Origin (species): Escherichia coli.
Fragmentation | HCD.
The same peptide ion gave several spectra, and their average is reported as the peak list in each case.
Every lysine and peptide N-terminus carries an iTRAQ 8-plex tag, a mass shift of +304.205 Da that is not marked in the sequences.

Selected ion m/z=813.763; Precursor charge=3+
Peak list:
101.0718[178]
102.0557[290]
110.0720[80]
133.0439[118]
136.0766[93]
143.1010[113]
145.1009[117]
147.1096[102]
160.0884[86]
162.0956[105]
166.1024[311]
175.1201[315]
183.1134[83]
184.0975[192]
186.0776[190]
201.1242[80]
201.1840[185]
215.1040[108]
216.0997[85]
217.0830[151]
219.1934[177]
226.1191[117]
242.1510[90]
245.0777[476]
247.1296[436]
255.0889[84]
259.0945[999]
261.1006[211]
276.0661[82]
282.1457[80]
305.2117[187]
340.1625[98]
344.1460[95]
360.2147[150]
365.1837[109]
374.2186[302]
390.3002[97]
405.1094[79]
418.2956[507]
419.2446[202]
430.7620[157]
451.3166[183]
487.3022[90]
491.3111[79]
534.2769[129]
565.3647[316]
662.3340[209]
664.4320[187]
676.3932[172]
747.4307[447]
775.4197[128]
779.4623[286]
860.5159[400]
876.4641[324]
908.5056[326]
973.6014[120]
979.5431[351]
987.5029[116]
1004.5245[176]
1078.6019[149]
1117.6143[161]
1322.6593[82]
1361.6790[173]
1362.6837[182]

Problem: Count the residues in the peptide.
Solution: 18 residues.

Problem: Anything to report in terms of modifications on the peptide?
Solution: Affirmative: deamidation on N8.

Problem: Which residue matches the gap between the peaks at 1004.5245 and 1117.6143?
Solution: Peak-to-peak difference 113.0898; matches leucine or isoleucine (L/I), residue mass 113.0841.

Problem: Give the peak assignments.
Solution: y1 +R 175.1201 | y3 +ML 419.2446 | y4 +D 534.2769 | y5 +Q 662.3340 | y6 +I 775.4197 | y7 +T 876.4641 | y8 +Q 1004.5245 | y9 +L 1117.6143 | y11 +N[Deamidated]E 1361.6790 | b1 +I 418.2956 | b2 +F 565.3647 | b3 +V 664.4320 | b4 +D 779.4623 | b5 +E 908.5056 | b6 +A 979.5431 | b7 +V 1078.6019 | b9 +N[Deamidated]E 1322.6593 | y8-NH3 987.5029 | a1 390.3002 | VDE internal 344.1460 | Q immonium 101.0718 | E immonium 102.0557 | tag ion 305.2117 | y11 iso1 1362.6837

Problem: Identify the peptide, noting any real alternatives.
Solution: IFVDEAVN[Deamidated]ELQTIQDMLR
Confidence in the match: high, 99%

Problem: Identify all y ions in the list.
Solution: y1, y3, y4, y5, y6, y7, y8, y9 and y11.

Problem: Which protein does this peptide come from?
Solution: Ribosomal protein uL3 glutamine methyltransferase (prmB, P39199), residues 4 to 21.

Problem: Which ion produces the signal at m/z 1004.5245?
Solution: The m/z 1004.5245 peak is y8, meaning the last 8 residues (QTIQDMLR), charge 1+.

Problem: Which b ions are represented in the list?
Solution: b1, b2, b3, b4, b5, b6, b7 and b9.